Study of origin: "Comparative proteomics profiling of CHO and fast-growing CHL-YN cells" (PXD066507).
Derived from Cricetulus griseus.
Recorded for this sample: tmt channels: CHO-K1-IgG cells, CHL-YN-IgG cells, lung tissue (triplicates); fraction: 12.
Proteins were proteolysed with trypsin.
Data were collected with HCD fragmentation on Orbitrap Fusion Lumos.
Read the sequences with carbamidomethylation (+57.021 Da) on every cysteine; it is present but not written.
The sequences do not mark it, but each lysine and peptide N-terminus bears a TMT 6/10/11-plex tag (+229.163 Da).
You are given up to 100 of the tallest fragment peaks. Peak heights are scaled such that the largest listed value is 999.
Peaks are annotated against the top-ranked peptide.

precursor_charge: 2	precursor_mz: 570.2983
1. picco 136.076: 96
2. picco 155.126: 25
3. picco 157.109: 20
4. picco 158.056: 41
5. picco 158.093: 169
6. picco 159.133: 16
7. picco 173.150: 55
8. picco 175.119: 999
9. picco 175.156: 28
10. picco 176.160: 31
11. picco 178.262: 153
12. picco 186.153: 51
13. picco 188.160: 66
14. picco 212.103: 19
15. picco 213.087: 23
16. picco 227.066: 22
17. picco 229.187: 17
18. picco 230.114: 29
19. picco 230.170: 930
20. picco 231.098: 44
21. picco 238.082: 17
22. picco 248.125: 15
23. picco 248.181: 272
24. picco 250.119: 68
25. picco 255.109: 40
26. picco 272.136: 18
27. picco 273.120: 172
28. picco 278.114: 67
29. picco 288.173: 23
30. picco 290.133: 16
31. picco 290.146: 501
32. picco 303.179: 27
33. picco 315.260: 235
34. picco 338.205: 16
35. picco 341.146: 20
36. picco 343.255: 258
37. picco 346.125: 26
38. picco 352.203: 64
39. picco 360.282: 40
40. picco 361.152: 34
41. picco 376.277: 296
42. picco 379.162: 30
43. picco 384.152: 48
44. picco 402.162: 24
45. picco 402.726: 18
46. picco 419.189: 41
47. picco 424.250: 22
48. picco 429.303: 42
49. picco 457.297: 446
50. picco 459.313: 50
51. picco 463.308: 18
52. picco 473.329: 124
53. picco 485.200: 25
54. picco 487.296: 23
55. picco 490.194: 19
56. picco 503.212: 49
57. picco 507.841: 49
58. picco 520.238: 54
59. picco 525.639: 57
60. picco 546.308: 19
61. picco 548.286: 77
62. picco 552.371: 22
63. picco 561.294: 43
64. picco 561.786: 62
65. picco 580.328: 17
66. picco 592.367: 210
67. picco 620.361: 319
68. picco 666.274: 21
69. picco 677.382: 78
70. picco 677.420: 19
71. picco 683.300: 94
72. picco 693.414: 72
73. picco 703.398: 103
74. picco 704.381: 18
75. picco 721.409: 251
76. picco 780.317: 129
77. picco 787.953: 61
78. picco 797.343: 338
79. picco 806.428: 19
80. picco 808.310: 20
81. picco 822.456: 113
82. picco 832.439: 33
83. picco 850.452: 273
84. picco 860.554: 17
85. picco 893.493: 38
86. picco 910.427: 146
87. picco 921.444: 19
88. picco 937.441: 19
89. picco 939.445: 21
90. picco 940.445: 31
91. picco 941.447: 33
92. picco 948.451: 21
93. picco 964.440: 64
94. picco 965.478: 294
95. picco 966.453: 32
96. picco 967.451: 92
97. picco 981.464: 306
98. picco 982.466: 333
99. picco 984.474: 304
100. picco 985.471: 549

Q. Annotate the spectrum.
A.
136.076  immonium Y
157.109  y1-H2O
158.093  y1-NH3
175.119  y1
213.087  int(TE-H2O)
230.170  cleaved tag
231.098  int(TE)
250.119  int(NY-CO)
272.136  y2-H2O
273.120  y2-NH3
278.114  int(NY)
290.146  y2
315.260  a1
343.255  b1
346.125  int(TED)
361.152  int(NYT-H2O)
379.162  int(NYT)
402.162  y3-NH3
419.189  y3
429.303  a2
457.297  b2
503.212  y4-NH3
520.238  y4
561.294  prec-H2O++
561.786  prec-NH3++
592.367  a3
620.361  b3
666.274  y5-NH3
683.300  y5
693.414  a4
703.398  b4-H2O
704.381  b4-NH3
721.409  b4
780.317  y6-NH3
797.343  y6
822.456  a5
832.439  b5-H2O
850.452  b5
948.451  b6-NH3
965.478  b6

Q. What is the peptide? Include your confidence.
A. INYTEDR
Confidence: confident

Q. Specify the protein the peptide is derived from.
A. Glucose-6-phosphate isomerase (GPI, P50309), residues 90 to 96.

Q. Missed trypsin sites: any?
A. It has none.

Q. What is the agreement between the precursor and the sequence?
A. By calculation the m/z is 570.2983, which means an error of -0.1 ppm.